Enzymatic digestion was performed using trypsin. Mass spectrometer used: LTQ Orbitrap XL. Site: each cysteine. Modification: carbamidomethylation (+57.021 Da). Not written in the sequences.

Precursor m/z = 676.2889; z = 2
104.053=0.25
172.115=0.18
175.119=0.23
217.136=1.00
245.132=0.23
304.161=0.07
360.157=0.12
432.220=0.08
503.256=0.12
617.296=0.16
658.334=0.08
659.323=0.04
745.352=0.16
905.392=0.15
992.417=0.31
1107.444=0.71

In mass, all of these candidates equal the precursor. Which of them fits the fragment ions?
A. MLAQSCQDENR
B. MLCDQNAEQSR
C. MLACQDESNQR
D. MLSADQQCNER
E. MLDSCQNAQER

MLDSCQNAQER, labeled E. In terms of matched b and y ions, the counts are 3 for A, 3 for B, 3 for C, 4 for D and 11 for E.

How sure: 99%
Peak annotations: 104.05: M immonium, 175.12: y1, 217.14: a2, 245.13: b2, 304.16: y2, 360.16: b3, 432.22: y3, 503.26: y4, 617.30: y5, 745.35: y6, 905.39: y7, 992.42: y8, 1107.44: y9